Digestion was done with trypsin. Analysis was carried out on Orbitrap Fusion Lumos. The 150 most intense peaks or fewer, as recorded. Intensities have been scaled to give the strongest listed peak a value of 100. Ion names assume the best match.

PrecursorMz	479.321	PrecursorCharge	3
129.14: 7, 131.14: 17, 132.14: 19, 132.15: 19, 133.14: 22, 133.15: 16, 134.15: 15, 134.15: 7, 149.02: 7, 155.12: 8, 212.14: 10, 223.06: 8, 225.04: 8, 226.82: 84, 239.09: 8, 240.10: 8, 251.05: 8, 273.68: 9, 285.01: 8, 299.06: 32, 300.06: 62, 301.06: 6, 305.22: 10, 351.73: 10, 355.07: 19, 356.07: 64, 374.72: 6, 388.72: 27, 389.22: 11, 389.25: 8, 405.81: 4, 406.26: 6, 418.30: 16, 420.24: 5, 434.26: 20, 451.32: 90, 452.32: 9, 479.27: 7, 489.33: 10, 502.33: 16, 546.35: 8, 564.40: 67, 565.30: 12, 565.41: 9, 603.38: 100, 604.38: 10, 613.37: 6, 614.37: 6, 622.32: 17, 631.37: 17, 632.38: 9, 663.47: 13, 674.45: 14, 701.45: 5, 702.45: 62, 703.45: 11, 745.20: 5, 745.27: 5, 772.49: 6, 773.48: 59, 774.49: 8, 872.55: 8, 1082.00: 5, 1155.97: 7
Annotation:
451.32	y1 +K[TMTpro]
564.40	y2 +I
663.47	y3 +V
418.30	b1 +[TMTpro]-L
489.33	b2 +A
546.35	b3 +G
603.38	b4 +G
702.45	b5 +V
773.48	b6 +A
872.55	b7 +V
674.45	a5
305.22	whole tag
129.14	reporter ion
131.14	reporter ion
132.14	reporter ion
132.15	reporter ion
133.14	reporter ion
133.15	reporter ion
134.15	reporter ion
134.15	reporter ion
452.32	y1 isotope
565.41	y2 isotope
604.38	b4 isotope
703.45	b5 isotope
774.49	b6 isotope
Proposed peptide: [TMTpro]-LAGGVAVIK[TMTpro], probability 99%
Molecular formula: C54[13C]14H120N12[15N]4O16 | Bond coverage: 8 of 8 | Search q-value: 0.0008 | Order not shown by the fragments: none